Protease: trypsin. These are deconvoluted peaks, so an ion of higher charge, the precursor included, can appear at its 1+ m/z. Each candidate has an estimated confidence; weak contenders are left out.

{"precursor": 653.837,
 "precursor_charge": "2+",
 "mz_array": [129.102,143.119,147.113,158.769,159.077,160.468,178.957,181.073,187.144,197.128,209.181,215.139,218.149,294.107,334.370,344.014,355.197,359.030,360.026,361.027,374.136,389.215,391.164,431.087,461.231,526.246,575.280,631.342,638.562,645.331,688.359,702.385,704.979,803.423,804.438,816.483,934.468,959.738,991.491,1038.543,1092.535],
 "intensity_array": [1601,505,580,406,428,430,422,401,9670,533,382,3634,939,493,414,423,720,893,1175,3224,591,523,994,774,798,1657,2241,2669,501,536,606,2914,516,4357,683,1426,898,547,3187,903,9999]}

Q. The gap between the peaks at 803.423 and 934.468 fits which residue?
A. The peaks are 131.045 apart, matching methionine (M) with residue mass 131.040.

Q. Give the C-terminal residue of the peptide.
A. Lysine (K).

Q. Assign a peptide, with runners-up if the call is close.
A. TLTGMTAGLQDAK
Est. probability: 0.99
Close rivals: -

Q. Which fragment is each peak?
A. y1-H2O at 129.102, y1 at 147.113, int TG at 159.077, a2 at 187.144, b2-H2O at 197.128, b2 at 215.139, y2 at 218.149, b4-H2O at 355.197, int TGMT at 391.164, y4 at 461.231, y6 at 631.342, prec-NH3^2 at 645.331, y7 at 702.385, y8 at 803.423, y9 at 934.468, y10 at 991.491, y11 at 1092.535